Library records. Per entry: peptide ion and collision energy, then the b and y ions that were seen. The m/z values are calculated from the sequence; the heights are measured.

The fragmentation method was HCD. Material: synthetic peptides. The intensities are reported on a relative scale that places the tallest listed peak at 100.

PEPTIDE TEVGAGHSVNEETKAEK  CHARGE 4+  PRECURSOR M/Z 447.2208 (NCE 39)
147.113 / 56% "y1"; 231.098 / 100% "b2"; 276.155 / 19% "y2"; 288.671 / 7% "y5^2+"; 347.193 / 65% "y3";
353.193 / 7% "y6^2+"; 474.735 / 5% "y8^2+"; 475.287 / 26% "y4"; 486.239 / 7% "y14^3+"; 567.786 / 4% "y10^2+";
576.335 / 44% "y5"; 636.315 / 10% "y11^2+"; 664.826 / 4% "y12^2+"; 705.378 / 18% "y6"; 720.342 / 12% "b14^2+";
728.855 / 12% "y14^2+"; 834.420 / 11% "y7"; 948.463 / 21% "y8"; 1047.532 / 13% "y9"; 1134.564 / 18% "y10"

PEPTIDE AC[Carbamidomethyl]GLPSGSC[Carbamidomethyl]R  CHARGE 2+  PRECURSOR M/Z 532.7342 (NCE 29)
175.119 / 4% "y1"; 232.075 / 13% "b2"; 289.096 / 41% "b3"; 332.148 / 7% "y6^2+"; 402.181 / 6% "b4";
479.203 / 1% "y4"; 566.235 / 3% "y5"; 663.288 / 100% "y6"; 776.372 / 4% "y7"; 833.393 / 24% "y8"

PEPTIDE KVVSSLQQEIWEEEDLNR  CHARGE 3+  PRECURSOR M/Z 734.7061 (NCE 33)
175.119 / 73% "y1"; 228.171 / 9% "b2"; 289.162 / 27% "y2"; 307.697 / 3% "b6^2+"; 327.239 / 25% "b3";
371.727 / 10% "b7^2+"; 402.246 / 62% "y3"; 414.271 / 7% "b4"; 435.756 / 11% "b8^2+"; 500.277 / 17% "b9^2+";
501.303 / 16% "b5"; 517.273 / 44% "y4"; 545.744 / 3% "y8^2+"; 614.387 / 35% "b6"; 646.315 / 56% "y5";
649.859 / 7% "b11^2+"; 714.380 / 3% "b12^2+"; 742.446 / 33% "b7"; 775.358 / 100% "y6"; 870.504 / 22% "b8";
904.401 / 86% "y7"; 999.547 / 54% "b9"; 1090.480 / 100% "y8"; 1112.631 / 26% "b10"; 1203.564 / 15% "y9";
1332.607 / 5% "y10"

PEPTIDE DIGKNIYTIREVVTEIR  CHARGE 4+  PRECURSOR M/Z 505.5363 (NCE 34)
175.119 / 22% "y1"; 229.118 / 29% "b2"; 259.650 / 6% "y4^2+"; 286.140 / 1% "b3"; 288.203 / 69% "y2";
309.184 / 2% "y5^2+"; 321.184 / 1% "b6^2+"; 402.716 / 1% "b7^2+"; 414.235 / 6% "b4"; 417.246 / 16% "y3";
423.240 / 1% "y7^2+"; 435.238 / 1% "b11^3+"; 460.261 / 1% "y11^3+"; 468.261 / 1% "b12^3+"; 501.284 / 7% "b13^3+";
501.291 / 7% "y8^2+"; 518.293 / 43% "y4"; 528.278 / 12% "b5"; 534.966 / 1% "b14^3+"; 557.833 / 18% "y9^2+";
578.668 / 3% "y14^3+"; 587.833 / 4% "b10^2+"; 597.676 / 30% "y15^3+"; 608.356 / 100% "y10^2+"; 617.362 / 6% "y5";
635.370 / 3% "y16^3+"; 641.362 / 19% "b6"; 652.354 / 10% "b11^2+"; 689.888 / 52% "y11^2+"; 701.888 / 8% "b12^2+";
716.430 / 2% "y6"; 746.430 / 17% "y12^2+"; 751.422 / 2% "b13^2+"; 803.452 / 47% "y13^2+"; 845.473 / 2% "y7"

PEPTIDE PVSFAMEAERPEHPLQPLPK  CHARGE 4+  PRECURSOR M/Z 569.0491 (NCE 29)
147.113 / 26% "y1"; 197.128 / 57% "b2"; 244.166 / 83% "y2"; 284.160 / 19% "b3"; 357.250 / 6% "y3";
396.753 / 66% "y7^2+"; 431.229 / 4% "b4"; 454.302 / 23% "y4"; 465.282 / 3% "y8^2+"; 494.566 / 12% "b13^3+";
502.266 / 8% "b5"; 504.616 / 4% "y13^3+"; 526.917 / 3% "b14^3+"; 578.330 / 5% "y10^2+"; 582.361 / 9% "y5";
591.310 / 14% "y15^3+"; 607.298 / 39% "b16^3+"; 608.295 / 12% "b11^2+"; 614.989 / 17% "y16^3+"; 639.649 / 9% "b17^3+";
656.380 / 5% "y11^2+"; 664.012 / 21% "y17^3+"; 672.816 / 10% "b12^2+"; 677.344 / 8% "b18^3+"; 693.023 / 100% "y18^3+";
695.445 / 8% "y6"; 720.902 / 10% "y12^2+"; 726.045 / 20% "y19^3+"; 741.346 / 35% "b13^2+"; 756.420 / 37% "y13^2+";
792.498 / 28% "y7"; 820.941 / 41% "y14^2+"; 846.414 / 8% "b15^2+"; 886.462 / 43% "y15^2+"; 910.443 / 8% "b16^2+";
921.980 / 75% "y16^2+"; 995.514 / 17% "y17^2+"; 1039.030 / 5% "y18^2+"

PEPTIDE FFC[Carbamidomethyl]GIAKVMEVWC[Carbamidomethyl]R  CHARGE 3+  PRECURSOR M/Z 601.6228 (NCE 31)
175.119 / 6% "y1"; 261.118 / 1% "y3^2+"; 295.144 / 17% "b2"; 310.652 / 1% "y4^2+"; 335.150 / 6% "y2";
440.694 / 1% "y6^2+"; 455.175 / 7% "b3"; 512.196 / 2% "b4"; 521.229 / 25% "y3"; 554.276 / 8% "y8^2+";
589.794 / 14% "y9^2+"; 620.297 / 20% "y4"; 625.280 / 2% "b5"; 646.336 / 4% "y10^2+"; 674.847 / 38% "y11^2+";
696.317 / 3% "b6"; 749.340 / 23% "y5"; 754.862 / 100% "y12^2+"; 824.412 / 1% "b7"; 828.396 / 23% "y13^2+";
880.380 / 41% "y6"; 923.481 / 3% "b8"; 979.449 / 35% "y7"; 1054.521 / 1% "b9"; 1107.544 / 12% "y8";
1178.581 / 13% "y9"; 1183.564 / 1% "b10"; 1348.686 / 1% "y11"

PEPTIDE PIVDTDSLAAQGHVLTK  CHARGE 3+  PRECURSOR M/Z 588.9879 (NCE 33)
147.113 / 27% "y1"; 211.144 / 100% "b2"; 248.160 / 38% "y2"; 299.190 / 4% "y5^2+"; 310.213 / 20% "b3";
327.700 / 5% "y6^2+"; 361.245 / 32% "y3"; 391.730 / 8% "y7^2+"; 425.239 / 29% "b4"; 427.248 / 19% "y8^2+";
460.313 / 22% "y4"; 462.767 / 20% "y9^2+"; 519.309 / 4% "y10^2+"; 526.287 / 7% "b5"; 562.825 / 8% "y11^2+";
597.372 / 17% "y5"; 620.338 / 6% "y12^2+"; 641.314 / 24% "b6"; 653.325 / 9% "b13^2+"; 654.393 / 68% "y6";
670.862 / 13% "y13^2+"; 702.859 / 6% "b14^2+"; 728.346 / 57% "b7"; 759.402 / 2% "b15^2+"; 777.910 / 28% "y15^2+";
782.452 / 36% "y7"; 834.452 / 7% "y16^2+"; 841.430 / 12% "b8"; 853.489 / 71% "y8"; 912.467 / 9% "b9";
924.526 / 72% "y9"; 1037.610 / 12% "y10"; 1124.642 / 11% "y11"; 1239.669 / 5% "y12"; 1340.717 / 3% "y13";
1455.744 / 3% "y14"

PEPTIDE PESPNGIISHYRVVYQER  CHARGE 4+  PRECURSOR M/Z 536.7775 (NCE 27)
175.119 / 4% "y1"; 227.103 / 21% "b2"; 298.145 / 1% "y4^2+"; 314.135 / 9% "b3"; 411.187 / 1% "b4";
417.219 / 5% "y9^3+"; 432.220 / 1% "y3"; 446.230 / 11% "y10^3+"; 451.230 / 1% "b12^3+"; 475.264 / 1% "y7^2+";
483.925 / 21% "y11^3+"; 484.253 / 16% "b13^3+"; 516.759 / 1% "b10^2+"; 517.276 / 1% "b14^3+"; 521.619 / 3% "y12^3+";
525.230 / 2% "b5"; 540.627 / 6% "y13^3+"; 556.796 / 14% "y8^2+"; 578.641 / 3% "y14^3+"; 582.252 / 33% "b6";
595.283 / 3% "y4"; 610.992 / 23% "y15^3+"; 625.325 / 27% "y9^2+"; 640.003 / 41% "y16^3+"; 657.330 / 1% "b17^3+";
668.841 / 88% "y10^2+"; 683.017 / 5% "y17^3+"; 694.352 / 1% "y5"; 695.336 / 14% "b7"; 725.383 / 100% "y11^2+";
725.875 / 82% "b13^2+"; 775.410 / 1% "b14^2+"; 781.926 / 6% "y12^2+"; 793.420 / 1% "y6"; 808.420 / 1% "b8";
810.436 / 13% "y13^2+"; 867.458 / 8% "y14^2+"; 915.984 / 3% "y15^2+"

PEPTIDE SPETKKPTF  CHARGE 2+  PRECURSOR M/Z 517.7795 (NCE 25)
166.086 / 5% "y1"; 185.092 / 25% "b2"; 267.134 / 6% "y2"; 314.135 / 23% "b3"; 361.216 / 1% "y6^2+";
364.187 / 23% "y3"; 384.716 / 2% "b7^2+"; 415.182 / 11% "b4"; 425.737 / 31% "y7^2+"; 435.240 / 42% "b8^2+";
474.263 / 100% "y8^2+"; 492.282 / 16% "y4"; 543.277 / 9% "b5"; 620.377 / 16% "y5"; 671.372 / 15% "b6";
721.424 / 34% "y6"; 768.425 / 3% "b7"; 850.467 / 27% "y7"; 869.473 / 2% "b8"; 947.520 / 1% "y8"

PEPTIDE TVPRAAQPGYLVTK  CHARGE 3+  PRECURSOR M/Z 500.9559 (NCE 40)
147.113 / 89% "y1"; 201.123 / 83% "b2"; 248.160 / 93% "y2"; 347.229 / 33% "y3"; 389.229 / 15% "y7^2+";
460.313 / 12% "y4"; 524.295 / 100% "y10^2+"; 596.352 / 10% "b6"; 623.376 / 8% "y5"; 650.872 / 43% "y12^2+";
680.398 / 14% "y6"; 724.410 / 14% "b7"; 777.451 / 28% "y7"; 1154.632 / 5% "b11"

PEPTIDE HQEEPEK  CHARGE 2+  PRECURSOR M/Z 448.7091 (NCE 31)
147.113 / 100% "y1"; 266.125 / 44% "b2"; 373.208 / 32% "y3"; 524.210 / 42% "b4"

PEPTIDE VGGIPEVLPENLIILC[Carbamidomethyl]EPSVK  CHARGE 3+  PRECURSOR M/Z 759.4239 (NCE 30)
147.113 / 18% "y1"; 214.119 / 23% "b3"; 327.203 / 29% "b4"; 430.266 / 51% "y4"; 553.298 / 14% "b6";
559.309 / 12% "y5"; 652.366 / 25% "b7"; 719.339 / 74% "y6"; 765.451 / 33% "b8"; 832.423 / 85% "y7";
945.507 / 100% "y8"; 1058.591 / 32% "y9"; 1105.589 / 28% "b11"; 1218.673 / 41% "b12"; 1331.757 / 16% "b13";
1511.814 / 19% "y13"